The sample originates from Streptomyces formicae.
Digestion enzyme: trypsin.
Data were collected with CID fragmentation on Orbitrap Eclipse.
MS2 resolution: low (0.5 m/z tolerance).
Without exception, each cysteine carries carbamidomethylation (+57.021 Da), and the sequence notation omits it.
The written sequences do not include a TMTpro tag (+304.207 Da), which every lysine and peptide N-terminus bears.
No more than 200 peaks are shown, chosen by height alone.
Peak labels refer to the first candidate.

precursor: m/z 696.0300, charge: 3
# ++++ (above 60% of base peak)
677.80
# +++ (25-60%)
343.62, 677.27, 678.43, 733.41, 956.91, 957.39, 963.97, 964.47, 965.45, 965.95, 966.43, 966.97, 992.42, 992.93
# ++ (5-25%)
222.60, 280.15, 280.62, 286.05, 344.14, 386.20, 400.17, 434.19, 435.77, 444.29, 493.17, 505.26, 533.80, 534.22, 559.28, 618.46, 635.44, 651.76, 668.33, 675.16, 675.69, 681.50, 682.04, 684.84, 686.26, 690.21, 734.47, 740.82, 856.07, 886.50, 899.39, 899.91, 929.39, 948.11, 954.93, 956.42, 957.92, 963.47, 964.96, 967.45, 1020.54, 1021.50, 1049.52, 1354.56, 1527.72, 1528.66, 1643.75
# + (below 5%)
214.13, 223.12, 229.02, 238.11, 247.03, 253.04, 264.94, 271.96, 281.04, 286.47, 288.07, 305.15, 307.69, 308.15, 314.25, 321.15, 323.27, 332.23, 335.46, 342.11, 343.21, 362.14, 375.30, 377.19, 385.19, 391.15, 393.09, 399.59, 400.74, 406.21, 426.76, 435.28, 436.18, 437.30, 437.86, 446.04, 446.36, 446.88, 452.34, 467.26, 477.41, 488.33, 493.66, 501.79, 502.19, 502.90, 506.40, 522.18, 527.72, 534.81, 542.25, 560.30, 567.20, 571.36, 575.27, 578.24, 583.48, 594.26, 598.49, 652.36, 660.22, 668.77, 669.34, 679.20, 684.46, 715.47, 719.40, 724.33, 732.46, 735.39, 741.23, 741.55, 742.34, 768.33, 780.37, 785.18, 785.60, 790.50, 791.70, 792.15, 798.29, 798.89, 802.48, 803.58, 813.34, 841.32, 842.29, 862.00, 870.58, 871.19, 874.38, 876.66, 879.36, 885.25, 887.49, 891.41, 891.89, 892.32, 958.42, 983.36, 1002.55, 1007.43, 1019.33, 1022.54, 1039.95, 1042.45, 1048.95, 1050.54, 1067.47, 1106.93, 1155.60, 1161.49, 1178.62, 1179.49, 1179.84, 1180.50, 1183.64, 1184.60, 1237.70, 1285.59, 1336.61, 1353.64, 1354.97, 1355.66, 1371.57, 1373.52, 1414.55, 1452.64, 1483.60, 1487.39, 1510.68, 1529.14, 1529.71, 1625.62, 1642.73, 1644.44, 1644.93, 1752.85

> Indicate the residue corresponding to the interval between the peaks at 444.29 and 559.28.
They sit 114.99 apart, and that matches aspartate (D) (residue mass 115.03).

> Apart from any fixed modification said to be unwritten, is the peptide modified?
No modification to report.

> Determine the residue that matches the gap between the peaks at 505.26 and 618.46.
The spacing of 113.20 matches leucine or isoleucine (L/I), whose residue mass is 113.08.

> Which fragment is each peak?
444.29	y3 +IRR
222.60	y3++
559.28	y4 +D
280.15	y4++
533.80	y8++
598.49	y9++ +E
1353.64	y11 +GT
677.80	y11++
406.21	b1 +T
505.26	b2 +V
618.46	b3 +I
733.41	b4 +D
790.50	b5 +G
891.41	b6 +T
1020.54	b7 +E
1183.64	b8 +Y
1527.72	b11 +TQD
1642.73	b12 +D
956.91	b14++ +IR
1049.52	y8-NH3
560.30	y4 iso1
734.47	b4 iso1
1021.50	b7 iso1
1050.54	y8-NH3 iso1

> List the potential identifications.
TVIDGTEYTQDDIRR - 99%

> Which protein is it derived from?
Uncharacterized protein (KY5_7342c, A0A291QKK7), residues 9 to 23.

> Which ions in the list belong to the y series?
y3, y4, y8, y9 and y11.

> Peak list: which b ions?
b1, b2, b3, b4, b5, b6, b7, b8, b11, b12 and b14.